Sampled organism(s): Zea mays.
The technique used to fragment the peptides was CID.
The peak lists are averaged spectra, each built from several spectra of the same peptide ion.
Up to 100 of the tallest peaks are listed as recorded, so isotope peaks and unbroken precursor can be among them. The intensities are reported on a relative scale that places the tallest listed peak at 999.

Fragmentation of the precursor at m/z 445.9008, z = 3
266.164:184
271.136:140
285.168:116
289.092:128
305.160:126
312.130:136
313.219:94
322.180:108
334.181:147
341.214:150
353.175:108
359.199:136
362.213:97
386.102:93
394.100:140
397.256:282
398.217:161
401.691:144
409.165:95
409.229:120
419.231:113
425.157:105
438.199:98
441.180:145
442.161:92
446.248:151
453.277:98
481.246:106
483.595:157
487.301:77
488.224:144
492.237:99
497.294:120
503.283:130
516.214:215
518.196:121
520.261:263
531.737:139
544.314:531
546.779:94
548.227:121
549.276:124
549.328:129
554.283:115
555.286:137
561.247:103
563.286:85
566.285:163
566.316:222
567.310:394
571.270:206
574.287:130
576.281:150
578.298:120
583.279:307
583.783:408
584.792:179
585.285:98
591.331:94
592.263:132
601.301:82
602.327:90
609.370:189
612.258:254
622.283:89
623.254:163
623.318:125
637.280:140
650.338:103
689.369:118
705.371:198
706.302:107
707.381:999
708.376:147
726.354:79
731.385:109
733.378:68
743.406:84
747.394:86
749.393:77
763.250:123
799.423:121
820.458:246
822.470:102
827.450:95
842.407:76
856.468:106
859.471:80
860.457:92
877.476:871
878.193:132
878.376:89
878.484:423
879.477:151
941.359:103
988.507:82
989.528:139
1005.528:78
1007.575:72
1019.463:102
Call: GIC[+57.0215]QGLYFLHK (0.99)
Formula: C62H94N16O15S | Calculated monoisotopic mass: 1334.6805 Da | Backbone bonds with an ion: 7 of 10 | Order taken from the database: G1-I2, L9-K11
Assignments: y3 397.256; int FLH 398.217; b4-18 441.180; b4-17 442.161; a5 488.224; y8^2 503.283; b5 516.214; y4 544.314; y9^2 583.279; y9^2 isotope 583.783; b6-17 612.258; y5 707.381; y5 isotope 708.376; y6 820.458; y7-17 860.457; y7 877.476; y7 isotope 878.484; y7 2nd isotope 879.477; y8-17 988.507; y8 1005.528